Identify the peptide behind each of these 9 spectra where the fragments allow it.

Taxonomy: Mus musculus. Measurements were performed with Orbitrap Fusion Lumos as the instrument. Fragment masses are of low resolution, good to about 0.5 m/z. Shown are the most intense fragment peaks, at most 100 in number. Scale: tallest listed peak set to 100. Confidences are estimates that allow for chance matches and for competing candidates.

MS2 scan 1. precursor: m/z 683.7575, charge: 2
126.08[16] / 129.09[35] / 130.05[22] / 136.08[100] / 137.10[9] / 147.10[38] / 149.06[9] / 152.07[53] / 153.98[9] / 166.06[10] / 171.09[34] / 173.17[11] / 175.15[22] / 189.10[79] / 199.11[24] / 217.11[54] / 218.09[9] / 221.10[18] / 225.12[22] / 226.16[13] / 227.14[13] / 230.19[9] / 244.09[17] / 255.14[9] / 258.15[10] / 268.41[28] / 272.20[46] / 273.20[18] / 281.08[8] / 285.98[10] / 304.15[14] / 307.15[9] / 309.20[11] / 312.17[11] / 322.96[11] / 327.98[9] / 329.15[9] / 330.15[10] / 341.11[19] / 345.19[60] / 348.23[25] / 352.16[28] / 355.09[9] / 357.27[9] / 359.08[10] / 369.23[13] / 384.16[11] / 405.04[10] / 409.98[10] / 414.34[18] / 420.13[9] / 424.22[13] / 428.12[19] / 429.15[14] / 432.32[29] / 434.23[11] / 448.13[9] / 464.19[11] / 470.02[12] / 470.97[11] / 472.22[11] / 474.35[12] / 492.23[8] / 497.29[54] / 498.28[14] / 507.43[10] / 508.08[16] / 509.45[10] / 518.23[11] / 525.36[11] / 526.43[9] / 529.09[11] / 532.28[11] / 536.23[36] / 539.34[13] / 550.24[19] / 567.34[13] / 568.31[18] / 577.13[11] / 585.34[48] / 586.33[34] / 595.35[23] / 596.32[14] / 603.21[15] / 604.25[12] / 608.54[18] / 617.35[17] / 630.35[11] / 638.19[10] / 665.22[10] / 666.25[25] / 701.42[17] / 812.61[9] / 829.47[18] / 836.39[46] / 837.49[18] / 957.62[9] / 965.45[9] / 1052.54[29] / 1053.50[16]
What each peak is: 147.10: y1 +K; 345.19: y3 +PT; 432.32: y4 +S; 595.35: y5 +Y; 217.11: b2 +SE; 304.15: b3 +S; 129.09: y1-H2O; 230.19: y2-H2O; 836.39: y8-H3PO4; 965.45: y9-H3PO4; 1052.54: y10-H3PO4; 199.11: b2-H2O; 472.22: b5-H2O; 189.10: a2; 136.08: imm(Y); 837.49: y8-H3PO4 M+1; 1053.50: y10-H3PO4 M+1
Candidates: {"SESEGS[+79.9663]DYSPTK": 0.95}

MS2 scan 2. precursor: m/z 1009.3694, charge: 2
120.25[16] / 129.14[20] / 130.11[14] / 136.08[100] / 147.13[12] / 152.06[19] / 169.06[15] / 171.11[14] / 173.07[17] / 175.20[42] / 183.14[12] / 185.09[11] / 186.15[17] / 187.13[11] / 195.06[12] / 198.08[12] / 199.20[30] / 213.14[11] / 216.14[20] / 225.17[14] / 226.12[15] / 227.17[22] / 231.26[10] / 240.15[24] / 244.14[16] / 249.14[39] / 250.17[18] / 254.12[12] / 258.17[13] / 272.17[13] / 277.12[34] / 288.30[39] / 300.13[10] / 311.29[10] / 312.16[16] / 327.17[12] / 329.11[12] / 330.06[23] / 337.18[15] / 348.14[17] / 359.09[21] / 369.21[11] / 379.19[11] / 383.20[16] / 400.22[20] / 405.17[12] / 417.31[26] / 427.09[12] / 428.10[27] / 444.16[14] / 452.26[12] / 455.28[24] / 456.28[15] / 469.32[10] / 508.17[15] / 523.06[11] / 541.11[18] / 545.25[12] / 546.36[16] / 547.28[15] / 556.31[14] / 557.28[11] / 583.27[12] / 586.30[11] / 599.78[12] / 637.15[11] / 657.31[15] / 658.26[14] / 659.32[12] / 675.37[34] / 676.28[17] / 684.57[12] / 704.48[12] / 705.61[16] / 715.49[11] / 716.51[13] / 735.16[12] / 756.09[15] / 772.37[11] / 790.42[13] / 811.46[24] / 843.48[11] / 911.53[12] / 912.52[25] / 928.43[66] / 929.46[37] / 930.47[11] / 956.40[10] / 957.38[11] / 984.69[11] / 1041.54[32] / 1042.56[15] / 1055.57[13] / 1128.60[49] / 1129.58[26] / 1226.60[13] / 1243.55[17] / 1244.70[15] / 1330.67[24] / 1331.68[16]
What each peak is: 175.20: y1 +R; 288.30: y2 +L; 417.31: y3 +E; 546.36: y4 +E; 675.37: y5 +E; 790.42: y6 +D; 957.38: y7 +S[+79.9663]; 277.12: b2 +FE; 405.17: b3 +Q; 772.37: y6-H2O; 1226.60: y10-H2O; 956.40: b8-H2O; 249.14: a2
Candidates: {"FEQS[+79.9663]SDSISS[+79.9663]DEEELR": 0.40, "FEQSS[+79.9663]DSISS[+79.9663]DEEELR": 0.30, "FEQSSDS[+79.9663]ISS[+79.9663]DEEELR": 0.10, "FEQS[+79.9663]SDSIS[+79.9663]SDEEELR": 0.05, "none of these": 0.15}

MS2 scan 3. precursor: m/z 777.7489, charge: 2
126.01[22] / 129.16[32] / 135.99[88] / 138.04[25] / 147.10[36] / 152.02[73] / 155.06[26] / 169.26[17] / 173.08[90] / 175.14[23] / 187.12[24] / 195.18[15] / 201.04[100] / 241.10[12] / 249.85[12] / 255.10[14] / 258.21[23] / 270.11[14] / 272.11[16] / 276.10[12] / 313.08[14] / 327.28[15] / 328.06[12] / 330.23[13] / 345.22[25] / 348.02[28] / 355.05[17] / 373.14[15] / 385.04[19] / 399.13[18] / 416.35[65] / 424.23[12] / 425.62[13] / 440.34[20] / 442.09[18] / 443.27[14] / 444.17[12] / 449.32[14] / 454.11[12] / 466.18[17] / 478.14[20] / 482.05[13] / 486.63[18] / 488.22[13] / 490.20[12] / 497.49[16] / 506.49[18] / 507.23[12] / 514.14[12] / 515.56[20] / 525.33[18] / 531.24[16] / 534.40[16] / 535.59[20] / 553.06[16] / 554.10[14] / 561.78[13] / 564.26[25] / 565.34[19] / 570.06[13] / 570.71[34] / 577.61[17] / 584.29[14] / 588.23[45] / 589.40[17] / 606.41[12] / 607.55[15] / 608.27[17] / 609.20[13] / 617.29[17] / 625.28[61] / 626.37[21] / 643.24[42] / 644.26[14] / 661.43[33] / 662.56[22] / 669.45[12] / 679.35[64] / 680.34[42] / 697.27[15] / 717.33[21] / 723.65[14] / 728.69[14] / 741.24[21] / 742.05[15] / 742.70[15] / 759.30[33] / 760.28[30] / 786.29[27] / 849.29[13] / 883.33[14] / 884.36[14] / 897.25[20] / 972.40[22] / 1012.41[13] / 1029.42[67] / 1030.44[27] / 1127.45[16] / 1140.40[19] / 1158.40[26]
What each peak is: 147.10: y1 +K; 276.10: y2 +E; 514.14: y4 +AS[+79.9663]; 201.04: b2 +AE; 330.23: b3 +E; 129.16: y1-H2O; 345.22: y3-H3PO4; 416.35: y4-H3PO4; 531.24: y5-H3PO4; 588.23: y6-H3PO4; 717.33: y7-H3PO4; 1127.45: y11-H3PO4; 173.08: a2; 589.40: y6-H3PO4 M+1
Candidates: {"AEEGGES[+79.9663]EGDAS[+79.9663]EK": 0.99}

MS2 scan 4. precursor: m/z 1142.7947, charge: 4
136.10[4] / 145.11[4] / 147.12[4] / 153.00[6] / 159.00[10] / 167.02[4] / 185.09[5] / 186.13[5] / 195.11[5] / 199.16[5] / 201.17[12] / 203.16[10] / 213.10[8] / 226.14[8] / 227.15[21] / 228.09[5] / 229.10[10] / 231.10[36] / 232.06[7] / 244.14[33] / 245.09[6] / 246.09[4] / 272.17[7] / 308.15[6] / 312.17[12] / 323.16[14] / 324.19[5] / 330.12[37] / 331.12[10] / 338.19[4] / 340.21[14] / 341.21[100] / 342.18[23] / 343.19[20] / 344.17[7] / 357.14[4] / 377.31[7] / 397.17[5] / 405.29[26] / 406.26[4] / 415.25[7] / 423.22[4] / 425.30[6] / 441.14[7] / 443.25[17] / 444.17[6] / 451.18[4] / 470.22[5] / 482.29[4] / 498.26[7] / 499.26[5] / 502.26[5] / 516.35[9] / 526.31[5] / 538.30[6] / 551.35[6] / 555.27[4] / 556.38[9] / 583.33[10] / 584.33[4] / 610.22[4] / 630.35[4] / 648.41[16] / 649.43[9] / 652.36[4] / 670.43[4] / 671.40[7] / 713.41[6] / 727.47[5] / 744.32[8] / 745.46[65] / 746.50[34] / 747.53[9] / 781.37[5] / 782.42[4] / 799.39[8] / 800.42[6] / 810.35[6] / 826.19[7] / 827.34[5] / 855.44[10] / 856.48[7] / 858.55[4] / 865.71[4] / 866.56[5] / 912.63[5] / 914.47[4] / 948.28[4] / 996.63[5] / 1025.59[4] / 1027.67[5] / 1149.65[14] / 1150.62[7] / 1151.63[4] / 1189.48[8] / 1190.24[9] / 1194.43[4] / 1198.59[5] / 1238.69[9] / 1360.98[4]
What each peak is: 147.12: y1 +K; 244.14: y2 +P; 341.21: y3 +P; 551.35: y5 +PL; 648.41: y6 +P; 745.46: y7 +P; 713.41: y13++; 1238.69: y22++; 231.10: b2 +TE; 330.12: b3 +V; 443.25: b4 +L; 556.38: b5 +L; 671.40: b6 +D; 799.39: b7 +Q; 1025.59: b9 +PE; 226.14: y2-H2O; 227.15: y2-NH3; 323.16: y3-H2O; 630.35: y6-H2O; 727.47: y7-H2O; 213.10: b2-H2O; 312.17: b3-H2O; 538.30: b5-H2O; 781.37: b7-H2O; 203.16: a2; 159.00: imm(W); 444.17: b4 M+1; 649.43: y6 M+1; 746.50: y7 M+1
Candidates: {"TEVLLDQPEIWGSGQPMNPSTES[+79.9663]PELARPFPTGT[+79.9663]PPPLPPK": 0.35, "TEVLLDQPEIWGS[+79.9663]GQPMNPSTESPELARPFPTGT[+79.9663]PPPLPPK": 0.25, "TEVLLDQPEIWGSGQPMNPS[+79.9663]TESPELARPFPTGT[+79.9663]PPPLPPK": 0.10, "TEVLLDQPEIWGSGQPMNPST[+79.9663]ESPELARPFPTGT[+79.9663]PPPLPPK": 0.05, "none of these": 0.25}

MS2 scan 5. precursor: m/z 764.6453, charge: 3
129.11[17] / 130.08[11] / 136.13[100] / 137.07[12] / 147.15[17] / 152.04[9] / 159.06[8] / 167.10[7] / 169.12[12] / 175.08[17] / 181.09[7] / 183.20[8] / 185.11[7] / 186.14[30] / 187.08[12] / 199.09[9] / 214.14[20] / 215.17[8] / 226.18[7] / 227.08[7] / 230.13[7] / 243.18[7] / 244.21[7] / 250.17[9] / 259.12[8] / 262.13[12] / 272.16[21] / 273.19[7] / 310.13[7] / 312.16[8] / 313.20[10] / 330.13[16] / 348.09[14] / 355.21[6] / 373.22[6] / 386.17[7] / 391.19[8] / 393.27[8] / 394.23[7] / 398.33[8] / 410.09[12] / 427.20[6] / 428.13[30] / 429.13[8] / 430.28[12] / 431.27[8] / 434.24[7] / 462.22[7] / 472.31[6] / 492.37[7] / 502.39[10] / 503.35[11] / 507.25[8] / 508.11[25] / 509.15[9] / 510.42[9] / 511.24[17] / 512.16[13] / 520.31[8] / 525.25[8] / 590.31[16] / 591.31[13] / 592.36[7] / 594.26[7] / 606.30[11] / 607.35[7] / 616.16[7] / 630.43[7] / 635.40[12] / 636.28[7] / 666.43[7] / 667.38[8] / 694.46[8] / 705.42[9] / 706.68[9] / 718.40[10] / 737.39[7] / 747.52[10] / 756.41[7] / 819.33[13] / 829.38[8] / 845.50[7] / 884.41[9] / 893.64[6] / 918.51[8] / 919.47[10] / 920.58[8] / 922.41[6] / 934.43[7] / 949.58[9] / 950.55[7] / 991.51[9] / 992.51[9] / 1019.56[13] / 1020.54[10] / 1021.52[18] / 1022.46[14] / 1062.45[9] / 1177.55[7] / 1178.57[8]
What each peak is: 147.15: y1 +K; 262.13: y2 +D; 391.19: y3 +E; 520.31: y4 +E; 635.40: y5 +D; 737.39: y13++; 214.14: b2 +NV; 313.20: b3 +V; 427.20: b4 +N; 590.31: b5 +Y; 705.42: b6 +D; 819.33: b7 +N; 918.51: b8 +V; 829.38: b15++; 129.11: y1-H2O; 244.21: y2-H2O; 373.22: y3-H2O; 934.43: y8-H3PO4; 1062.45: y10-H3PO4; 1177.55: y11-H3PO4; 884.41: y16-H3PO4++; 186.14: a2; 136.13: imm(Y)
Candidates: {"NVVNYDNVVDAGSET[+79.9663]DEEDK": 0.55, "NVVNYDNVVDAGS[+79.9663]ETDEEDK": 0.45}

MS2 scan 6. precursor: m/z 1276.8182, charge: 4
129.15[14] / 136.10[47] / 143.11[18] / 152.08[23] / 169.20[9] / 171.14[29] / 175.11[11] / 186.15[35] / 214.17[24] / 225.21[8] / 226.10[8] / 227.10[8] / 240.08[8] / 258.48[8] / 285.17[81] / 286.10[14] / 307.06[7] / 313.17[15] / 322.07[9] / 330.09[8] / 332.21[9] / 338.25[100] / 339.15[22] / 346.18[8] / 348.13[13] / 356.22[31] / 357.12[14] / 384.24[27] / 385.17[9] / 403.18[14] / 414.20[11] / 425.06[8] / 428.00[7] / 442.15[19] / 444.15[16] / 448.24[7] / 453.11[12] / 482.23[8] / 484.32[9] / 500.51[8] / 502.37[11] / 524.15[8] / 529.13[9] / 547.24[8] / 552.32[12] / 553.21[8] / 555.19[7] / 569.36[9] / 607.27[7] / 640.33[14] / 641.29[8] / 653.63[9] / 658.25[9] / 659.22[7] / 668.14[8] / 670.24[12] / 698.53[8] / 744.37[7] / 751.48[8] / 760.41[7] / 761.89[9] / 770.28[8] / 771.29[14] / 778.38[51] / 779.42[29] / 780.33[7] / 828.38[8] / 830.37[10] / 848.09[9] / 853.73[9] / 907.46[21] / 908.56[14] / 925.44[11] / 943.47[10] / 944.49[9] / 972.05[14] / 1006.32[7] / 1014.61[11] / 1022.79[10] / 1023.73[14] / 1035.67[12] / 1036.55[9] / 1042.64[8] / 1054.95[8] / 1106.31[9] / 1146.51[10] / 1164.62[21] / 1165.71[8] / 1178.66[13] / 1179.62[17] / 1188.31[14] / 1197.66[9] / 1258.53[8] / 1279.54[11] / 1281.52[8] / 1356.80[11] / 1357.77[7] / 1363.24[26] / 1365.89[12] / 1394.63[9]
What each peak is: none
Candidates: none found

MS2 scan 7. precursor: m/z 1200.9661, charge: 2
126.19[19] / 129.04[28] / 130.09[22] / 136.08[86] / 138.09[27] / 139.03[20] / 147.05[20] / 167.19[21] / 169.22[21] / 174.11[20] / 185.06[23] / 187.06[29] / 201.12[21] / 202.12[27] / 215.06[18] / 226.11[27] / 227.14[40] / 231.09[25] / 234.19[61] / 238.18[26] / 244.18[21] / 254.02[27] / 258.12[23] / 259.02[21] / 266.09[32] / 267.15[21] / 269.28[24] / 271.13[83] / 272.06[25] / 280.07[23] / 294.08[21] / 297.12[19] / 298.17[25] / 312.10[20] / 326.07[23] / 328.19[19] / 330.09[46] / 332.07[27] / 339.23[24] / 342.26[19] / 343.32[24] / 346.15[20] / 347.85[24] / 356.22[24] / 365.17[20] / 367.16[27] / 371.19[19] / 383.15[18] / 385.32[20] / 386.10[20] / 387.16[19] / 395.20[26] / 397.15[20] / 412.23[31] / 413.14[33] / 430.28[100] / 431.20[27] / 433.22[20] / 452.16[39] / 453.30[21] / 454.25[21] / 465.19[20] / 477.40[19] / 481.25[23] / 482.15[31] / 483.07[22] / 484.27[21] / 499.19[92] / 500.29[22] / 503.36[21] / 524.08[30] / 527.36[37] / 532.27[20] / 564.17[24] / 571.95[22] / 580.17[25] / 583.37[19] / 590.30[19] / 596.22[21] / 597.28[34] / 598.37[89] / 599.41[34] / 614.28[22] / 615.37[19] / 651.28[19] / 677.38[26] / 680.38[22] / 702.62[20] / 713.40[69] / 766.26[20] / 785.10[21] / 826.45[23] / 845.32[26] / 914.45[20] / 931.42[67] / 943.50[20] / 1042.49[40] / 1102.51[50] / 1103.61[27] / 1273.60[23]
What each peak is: none
Candidates: no confident match

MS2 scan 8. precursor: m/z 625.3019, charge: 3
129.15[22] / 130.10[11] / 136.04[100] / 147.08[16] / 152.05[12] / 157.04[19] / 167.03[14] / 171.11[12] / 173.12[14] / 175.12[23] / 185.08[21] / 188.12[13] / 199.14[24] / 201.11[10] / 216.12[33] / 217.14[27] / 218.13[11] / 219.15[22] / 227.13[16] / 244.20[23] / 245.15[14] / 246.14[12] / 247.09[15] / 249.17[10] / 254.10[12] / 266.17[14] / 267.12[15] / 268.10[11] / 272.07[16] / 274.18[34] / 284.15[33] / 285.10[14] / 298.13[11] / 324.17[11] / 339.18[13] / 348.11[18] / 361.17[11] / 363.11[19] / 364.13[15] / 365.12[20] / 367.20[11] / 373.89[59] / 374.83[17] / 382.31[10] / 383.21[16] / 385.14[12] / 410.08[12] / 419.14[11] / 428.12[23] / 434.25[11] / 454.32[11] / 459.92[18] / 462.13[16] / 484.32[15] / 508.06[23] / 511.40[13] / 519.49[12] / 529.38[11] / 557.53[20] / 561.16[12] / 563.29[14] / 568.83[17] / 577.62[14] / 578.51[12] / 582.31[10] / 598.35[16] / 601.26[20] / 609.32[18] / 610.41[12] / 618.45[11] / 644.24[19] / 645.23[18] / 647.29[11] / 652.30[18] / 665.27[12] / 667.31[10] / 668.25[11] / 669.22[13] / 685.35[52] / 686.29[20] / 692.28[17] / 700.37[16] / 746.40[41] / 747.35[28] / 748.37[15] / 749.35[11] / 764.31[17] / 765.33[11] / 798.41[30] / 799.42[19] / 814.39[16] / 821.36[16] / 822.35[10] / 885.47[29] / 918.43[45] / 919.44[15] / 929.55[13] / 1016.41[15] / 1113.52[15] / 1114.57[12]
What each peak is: none
Candidates: no reliable match

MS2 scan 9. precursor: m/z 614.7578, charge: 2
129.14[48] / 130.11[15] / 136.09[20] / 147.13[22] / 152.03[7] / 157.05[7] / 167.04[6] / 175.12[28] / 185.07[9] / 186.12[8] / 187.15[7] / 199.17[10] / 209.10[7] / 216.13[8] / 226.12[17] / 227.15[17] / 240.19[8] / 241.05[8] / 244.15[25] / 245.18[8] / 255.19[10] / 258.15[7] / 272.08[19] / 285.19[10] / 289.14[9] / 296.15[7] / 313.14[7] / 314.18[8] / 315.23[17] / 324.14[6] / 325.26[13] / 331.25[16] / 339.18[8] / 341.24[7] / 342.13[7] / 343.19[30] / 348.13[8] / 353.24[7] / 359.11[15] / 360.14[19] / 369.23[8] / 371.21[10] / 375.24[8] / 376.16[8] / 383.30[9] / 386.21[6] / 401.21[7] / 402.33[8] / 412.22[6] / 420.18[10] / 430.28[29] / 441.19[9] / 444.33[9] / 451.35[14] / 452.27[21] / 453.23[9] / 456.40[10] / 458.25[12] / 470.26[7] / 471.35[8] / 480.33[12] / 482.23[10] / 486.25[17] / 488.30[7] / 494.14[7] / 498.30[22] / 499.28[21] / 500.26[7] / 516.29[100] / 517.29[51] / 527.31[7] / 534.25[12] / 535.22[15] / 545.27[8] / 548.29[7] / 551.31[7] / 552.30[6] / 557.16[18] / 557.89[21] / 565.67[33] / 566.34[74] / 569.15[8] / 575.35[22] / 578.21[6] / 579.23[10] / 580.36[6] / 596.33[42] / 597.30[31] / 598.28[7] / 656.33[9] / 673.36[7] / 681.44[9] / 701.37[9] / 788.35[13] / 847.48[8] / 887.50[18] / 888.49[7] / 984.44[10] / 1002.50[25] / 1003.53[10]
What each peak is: 147.13: y1 +K; 386.21: y6++; 244.15: b2 +KD; 343.19: b3 +V; 458.25: b4 +D; 701.37: b6 +QD; 129.14: y1-H2O; 331.25: y3-H3PO4; 412.22: y3-NH3; 545.27: y5-H3PO4; 788.35: y7-H3PO4; 887.50: y8-H3PO4; 1002.50: y9-H3PO4; 226.12: b2-H2O; 227.15: b2-NH3; 325.26: b3-H2O; 441.19: b4-NH3; 569.15: b5-NH3; 984.44: b9-H3PO4; 216.13: a2; 315.23: a3; 430.28: y4-H3PO4 or a4; 565.67: p-H3PO4++; 888.49: y8-H3PO4 M+1; 1003.53: y9-H3PO4 M+1
Candidates: {"KDVDQDVS[+79.9663]DK": 0.98}